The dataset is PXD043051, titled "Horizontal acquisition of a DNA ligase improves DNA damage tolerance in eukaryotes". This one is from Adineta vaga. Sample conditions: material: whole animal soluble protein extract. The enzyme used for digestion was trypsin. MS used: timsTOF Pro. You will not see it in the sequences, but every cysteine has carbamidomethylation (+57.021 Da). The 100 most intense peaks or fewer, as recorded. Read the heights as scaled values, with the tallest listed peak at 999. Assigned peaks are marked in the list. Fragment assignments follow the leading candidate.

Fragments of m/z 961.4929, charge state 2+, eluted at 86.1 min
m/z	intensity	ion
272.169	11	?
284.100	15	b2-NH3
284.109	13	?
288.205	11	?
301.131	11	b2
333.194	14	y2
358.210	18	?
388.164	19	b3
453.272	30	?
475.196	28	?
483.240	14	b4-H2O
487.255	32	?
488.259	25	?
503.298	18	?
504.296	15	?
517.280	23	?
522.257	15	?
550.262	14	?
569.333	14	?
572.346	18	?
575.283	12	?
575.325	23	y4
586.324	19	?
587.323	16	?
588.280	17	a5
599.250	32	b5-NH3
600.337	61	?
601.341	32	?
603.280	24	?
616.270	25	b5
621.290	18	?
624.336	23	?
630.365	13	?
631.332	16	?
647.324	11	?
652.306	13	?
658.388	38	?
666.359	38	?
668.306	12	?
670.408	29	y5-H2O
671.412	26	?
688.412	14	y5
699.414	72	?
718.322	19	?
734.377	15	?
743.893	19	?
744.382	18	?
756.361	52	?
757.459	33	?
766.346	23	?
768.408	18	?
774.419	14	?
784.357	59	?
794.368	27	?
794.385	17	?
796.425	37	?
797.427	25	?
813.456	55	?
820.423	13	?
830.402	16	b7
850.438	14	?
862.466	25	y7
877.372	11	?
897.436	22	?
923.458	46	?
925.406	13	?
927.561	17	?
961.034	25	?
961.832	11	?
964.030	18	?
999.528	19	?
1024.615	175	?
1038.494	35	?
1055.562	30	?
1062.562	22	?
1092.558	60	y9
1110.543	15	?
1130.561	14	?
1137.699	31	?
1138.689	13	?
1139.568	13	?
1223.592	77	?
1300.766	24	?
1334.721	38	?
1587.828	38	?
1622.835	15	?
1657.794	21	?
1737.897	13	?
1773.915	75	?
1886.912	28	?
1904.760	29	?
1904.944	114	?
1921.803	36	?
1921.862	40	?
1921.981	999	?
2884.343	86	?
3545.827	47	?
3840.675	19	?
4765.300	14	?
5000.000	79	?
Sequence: WNSLDTLETSSILEWK, probability 0.90
Mods: none
Explained intensity: 8%
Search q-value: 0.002
Probably mixed in: AYDGTLYLPGIVGLNNIK, charge 2, m/z 961.03; its peaks: b6 621.290, y6 658.388, y7 757.459, b7 784.357, b8 897.436, y9 927.561, y10 1024.615, y11 1137.699, y12 1300.766